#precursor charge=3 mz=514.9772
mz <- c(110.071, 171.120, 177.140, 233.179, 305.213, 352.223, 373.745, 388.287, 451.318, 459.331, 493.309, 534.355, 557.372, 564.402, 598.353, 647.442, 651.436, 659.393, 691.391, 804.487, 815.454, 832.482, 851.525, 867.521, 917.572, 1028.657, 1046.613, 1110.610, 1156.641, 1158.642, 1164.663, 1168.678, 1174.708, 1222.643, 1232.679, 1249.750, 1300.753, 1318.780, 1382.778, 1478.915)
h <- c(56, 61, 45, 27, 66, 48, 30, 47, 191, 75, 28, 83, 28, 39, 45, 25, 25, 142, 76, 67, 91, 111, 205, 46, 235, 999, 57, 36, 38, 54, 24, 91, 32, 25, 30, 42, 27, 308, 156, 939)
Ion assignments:
y1	451.32
y2	598.35
b3^2	352.22
b4	832.48
y2-CH4SO	534.36
y3-CH4SO	647.44
b2-NH3	557.37
b4-NH3	815.45
a4	804.49
cleaved tag	305.21
Likeliest peptide: (+304.21)-RLEEIM(+15.99)K(+304.21) (confidence 80%); anything else (confidence 20%)

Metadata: Derived from Mus musculus. Recorded for this sample: strain: C57BL/6J; genotype: wild type; mixed in run: ages 6, 15, 24 and 30 months. Peptides were generated by digestion with trypsin. Acquisition instrument: Orbitrap Fusion Lumos.